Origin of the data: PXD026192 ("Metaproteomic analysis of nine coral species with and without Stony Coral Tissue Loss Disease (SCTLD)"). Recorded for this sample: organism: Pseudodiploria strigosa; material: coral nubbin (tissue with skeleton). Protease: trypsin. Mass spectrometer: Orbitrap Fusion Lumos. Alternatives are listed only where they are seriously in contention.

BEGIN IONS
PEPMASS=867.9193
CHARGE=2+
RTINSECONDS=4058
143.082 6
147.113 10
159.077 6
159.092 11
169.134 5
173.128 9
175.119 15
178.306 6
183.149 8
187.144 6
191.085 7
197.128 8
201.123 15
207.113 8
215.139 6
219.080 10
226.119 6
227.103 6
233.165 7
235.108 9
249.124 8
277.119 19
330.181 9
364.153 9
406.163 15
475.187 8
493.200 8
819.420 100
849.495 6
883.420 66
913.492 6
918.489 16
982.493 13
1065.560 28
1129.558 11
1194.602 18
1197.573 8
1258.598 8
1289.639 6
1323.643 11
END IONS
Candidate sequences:
- ISFEEFVPVM(+15.99)MSFR	0.45
- ISFEEFVPVMM(+15.99)SFR	0.45
Labelled peaks for the leading candidate:
a2: 173.13
y1: 175.12
b2: 201.12
b3-H2O: 330.18
int SFE: 364.15
int FEE: 406.16
y7-CH4SO: 819.42
y7: 883.42
y8-CH4SO: 918.49
y8: 982.49
y9-CH4SO: 1065.56
y9: 1129.56
y10-CH4SO: 1194.60
y10: 1258.60
y11-CH4SO: 1323.64